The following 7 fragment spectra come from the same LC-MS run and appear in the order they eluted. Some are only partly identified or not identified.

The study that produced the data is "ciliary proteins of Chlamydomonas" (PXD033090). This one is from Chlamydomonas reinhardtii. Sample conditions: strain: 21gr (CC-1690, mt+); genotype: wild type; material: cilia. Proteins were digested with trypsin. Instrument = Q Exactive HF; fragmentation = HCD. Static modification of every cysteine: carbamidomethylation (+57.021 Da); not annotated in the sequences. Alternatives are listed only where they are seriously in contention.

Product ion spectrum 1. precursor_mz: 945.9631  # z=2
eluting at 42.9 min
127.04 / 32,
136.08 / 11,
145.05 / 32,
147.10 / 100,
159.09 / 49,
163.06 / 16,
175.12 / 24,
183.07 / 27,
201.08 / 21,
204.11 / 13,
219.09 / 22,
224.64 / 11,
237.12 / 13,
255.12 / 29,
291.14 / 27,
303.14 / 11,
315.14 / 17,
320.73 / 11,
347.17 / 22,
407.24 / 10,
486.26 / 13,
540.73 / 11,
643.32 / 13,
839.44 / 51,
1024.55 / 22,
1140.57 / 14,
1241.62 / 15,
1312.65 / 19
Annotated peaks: 175.12 (y1 +R) | 643.32 (y6) | 839.44 (y8 +PV) | 1024.55 (y10 +GK) | 237.12 (a2) | 136.08 (immonium Y) | 159.09 (immonium W)
Peptide candidates:
1. TYWQATDGKPVAGQPDR selected as M+1, very likely
Cleavages seen: 4 of 16; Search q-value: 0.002; From protein: AAA+ ATPase domain-containing protein (CHLRE_02g107350v5, A0A2K3E2Q0); Position in protein: 1850-1866

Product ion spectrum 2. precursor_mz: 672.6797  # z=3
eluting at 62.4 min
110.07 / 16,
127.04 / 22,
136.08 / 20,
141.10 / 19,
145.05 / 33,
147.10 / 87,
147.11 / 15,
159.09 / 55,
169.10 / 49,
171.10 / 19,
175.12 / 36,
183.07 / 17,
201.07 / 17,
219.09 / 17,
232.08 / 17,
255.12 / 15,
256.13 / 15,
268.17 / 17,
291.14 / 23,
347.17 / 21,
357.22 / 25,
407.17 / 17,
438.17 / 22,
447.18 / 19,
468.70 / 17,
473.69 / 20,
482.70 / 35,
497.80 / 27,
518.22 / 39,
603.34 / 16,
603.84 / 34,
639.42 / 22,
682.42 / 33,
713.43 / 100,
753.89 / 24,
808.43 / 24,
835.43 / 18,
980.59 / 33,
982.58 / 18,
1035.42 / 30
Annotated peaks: 175.12 (y1 +R) | 713.43 (y7) | 357.22 (y7^2) | 980.59 (y10 +PAV) | 447.18 (b10^2) | 482.70 (b11^2 +A) | 1035.42 (b12 +A) | 518.22 (b12^2) | 438.17 (b10-H2O^2) | 473.69 (b11-H2O^2) | 268.17 (PAV internal) | 110.07 (immonium H)
Peptide candidates:
1. SGASHGHDGSAAPAVPSLAIGR selected as M+1, toss-up

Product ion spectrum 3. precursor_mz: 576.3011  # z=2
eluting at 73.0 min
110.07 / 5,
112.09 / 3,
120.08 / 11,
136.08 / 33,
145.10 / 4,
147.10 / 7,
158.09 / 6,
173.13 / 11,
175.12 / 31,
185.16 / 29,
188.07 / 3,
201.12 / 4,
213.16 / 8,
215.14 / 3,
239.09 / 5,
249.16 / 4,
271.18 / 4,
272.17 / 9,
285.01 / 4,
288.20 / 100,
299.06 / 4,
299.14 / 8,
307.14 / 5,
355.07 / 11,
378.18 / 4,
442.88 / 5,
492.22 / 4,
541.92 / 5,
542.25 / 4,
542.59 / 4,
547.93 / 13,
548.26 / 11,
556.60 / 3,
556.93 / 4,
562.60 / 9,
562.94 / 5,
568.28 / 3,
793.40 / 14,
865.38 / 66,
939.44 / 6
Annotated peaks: 307.14 (y2 +CK) | 378.18 (y3 +A) | 492.22 (y4 +N) | 213.16 (b2 +LV) | 185.16 (a2) | 120.08 (immonium F)
Peptide candidates:
1. LVEGFLNACK selected as M+1, toss-up

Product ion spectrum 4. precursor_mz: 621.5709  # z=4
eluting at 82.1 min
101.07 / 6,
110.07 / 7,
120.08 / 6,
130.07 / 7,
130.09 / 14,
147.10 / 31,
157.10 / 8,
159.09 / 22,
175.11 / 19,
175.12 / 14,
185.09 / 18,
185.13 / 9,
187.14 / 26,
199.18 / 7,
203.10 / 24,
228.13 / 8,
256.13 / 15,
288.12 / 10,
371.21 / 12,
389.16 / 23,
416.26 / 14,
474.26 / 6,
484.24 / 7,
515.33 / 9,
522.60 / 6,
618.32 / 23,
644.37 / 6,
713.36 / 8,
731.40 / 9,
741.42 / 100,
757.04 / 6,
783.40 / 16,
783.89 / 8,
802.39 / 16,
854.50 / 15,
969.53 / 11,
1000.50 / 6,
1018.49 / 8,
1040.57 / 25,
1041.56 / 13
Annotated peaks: 175.12 (y1 +R) | 416.26 (y3 +LQ) | 618.32 (y5 +SD) | 731.40 (y6 +L) | 1000.50 (y17^2) | 783.40 (b14^2) | 522.60 (b14^3) | 187.14 (a2) | 101.07 (immonium Q) | 110.07 (immonium H) | 159.09 (immonium W)
Peptide candidates:
1. TIMHQGHAHRPAVEWLSDLQR selected as M+1, very likely
Cleavages seen: 6 of 20; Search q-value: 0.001; From protein: Flagellar associated protein (CHLRE_03g171900v5, A0A2K3DX53); Position in protein: 2-22

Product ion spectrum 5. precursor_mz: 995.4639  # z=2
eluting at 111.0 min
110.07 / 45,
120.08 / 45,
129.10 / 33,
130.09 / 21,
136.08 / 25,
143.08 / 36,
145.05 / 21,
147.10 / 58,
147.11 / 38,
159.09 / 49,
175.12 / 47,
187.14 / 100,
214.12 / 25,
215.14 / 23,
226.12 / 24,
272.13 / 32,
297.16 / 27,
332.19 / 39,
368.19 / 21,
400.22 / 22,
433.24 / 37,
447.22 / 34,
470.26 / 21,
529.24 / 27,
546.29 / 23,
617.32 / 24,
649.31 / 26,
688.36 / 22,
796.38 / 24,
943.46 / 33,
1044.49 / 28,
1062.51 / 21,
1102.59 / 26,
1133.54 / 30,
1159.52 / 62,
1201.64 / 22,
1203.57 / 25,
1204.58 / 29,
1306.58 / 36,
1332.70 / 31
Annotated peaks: 147.11 (y1 +K) | 332.19 (y3 +NA) | 447.22 (y4 +D) | 546.29 (y5 +V) | 617.32 (y6 +A) | 688.36 (y7 +A) | 1203.57 (y13) | 143.08 (b2 +AA) | 272.13 (b3 +E) | 529.24 (b5 +WA) | 129.10 (y1-H2O) | 130.09 (y1-NH3) | 1044.49 (y11-NH3) | 214.12 (AAA internal) | 159.09 (immonium W) | 1204.58 (y13 13C)
Peptide candidates:
1. AAEWAADAAAACAAAAVDNAK selected as M+1, near certain
Cleavages seen: 10 of 20; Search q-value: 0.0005; From protein: Uncharacterized protein (CHLRE_16g654800v5, A0A2K3CT47); Position in protein: 2466-2486

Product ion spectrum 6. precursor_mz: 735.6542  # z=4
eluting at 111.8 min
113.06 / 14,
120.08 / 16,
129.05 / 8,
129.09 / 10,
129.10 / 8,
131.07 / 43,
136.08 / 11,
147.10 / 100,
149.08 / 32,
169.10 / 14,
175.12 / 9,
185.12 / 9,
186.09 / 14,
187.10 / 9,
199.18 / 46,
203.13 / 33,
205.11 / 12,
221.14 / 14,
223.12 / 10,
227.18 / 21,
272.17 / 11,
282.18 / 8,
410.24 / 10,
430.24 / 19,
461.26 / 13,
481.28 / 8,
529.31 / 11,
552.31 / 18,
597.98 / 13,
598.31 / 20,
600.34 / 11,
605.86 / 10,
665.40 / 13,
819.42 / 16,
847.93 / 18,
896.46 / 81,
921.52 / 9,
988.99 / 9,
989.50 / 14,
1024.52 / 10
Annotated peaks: 175.12 (y1 +R) | 272.17 (y2 +P) | 430.24 (y4 +AS) | 529.31 (y5 +V) | 600.34 (y6 +A) | 819.42 (y18^2) | 847.93 (y19^2 +G) | 896.46 (y20^2 +P) | 597.98 (y20^3) | 988.99 (y22^2 +NA) | 1024.52 (y23^2 +A) | 227.18 (b2 +II) | 199.18 (a2) | 186.09 (GAG internal) | 282.18 (IPA internal) | 410.24 (PALQ internal) | 481.28 (PALQA internal) | 552.31 (PALQAA internal) | 598.31 (y20^3 13C) | 989.50 (y22^2 13C)
Peptide candidates:
1. IIPALQAAIANAPGPGERPTSGAGGAAVASPR selected as M+1, very likely
Cleavages seen: 11 of 31; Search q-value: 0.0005; From protein: Uncharacterized protein (CHLRE_08g367250v5, A0A2K3DGY1); Position in protein: 206-237

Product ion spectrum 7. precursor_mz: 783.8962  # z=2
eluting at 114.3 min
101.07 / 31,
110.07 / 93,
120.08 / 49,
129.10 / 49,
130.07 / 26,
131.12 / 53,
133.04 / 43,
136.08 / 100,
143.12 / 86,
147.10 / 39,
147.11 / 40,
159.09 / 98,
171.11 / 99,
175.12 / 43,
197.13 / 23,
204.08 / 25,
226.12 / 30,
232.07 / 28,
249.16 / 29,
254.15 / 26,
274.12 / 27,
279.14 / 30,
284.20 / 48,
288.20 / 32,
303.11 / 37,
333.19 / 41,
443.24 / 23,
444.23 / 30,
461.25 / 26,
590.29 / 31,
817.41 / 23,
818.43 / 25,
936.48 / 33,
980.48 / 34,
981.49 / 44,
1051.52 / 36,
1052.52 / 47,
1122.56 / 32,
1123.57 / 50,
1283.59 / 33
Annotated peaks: 147.11 (y1 +K) | 333.19 (y2 +W) | 461.25 (y3 +Q) | 590.29 (y4 +E) | 817.41 (y6 +NL) | 980.48 (y7 +Y) | 1051.52 (y8 +A) | 1122.56 (y9 +A) | 171.11 (b2 +GL) | 284.20 (b3 +L) | 444.23 (b4 +C) | 129.10 (y1-H2O) | 443.24 (y3-H2O) | 143.12 (a2) | 204.08 (CA-CO internal) | 232.07 (CA internal) | 274.12 (LC internal) | 303.11 (CAA internal) | 101.07 (immonium Q) | 133.04 (immonium C(cam)) | 136.08 (immonium Y) | 159.09 (immonium W) | 981.49 (y7 13C) | 1052.52 (y8 13C) | 1123.57 (y9 13C)
Peptide candidates:
1. GLLCAAYNLEQWK selected as M+1, near certain
Cleavages seen: 10 of 12; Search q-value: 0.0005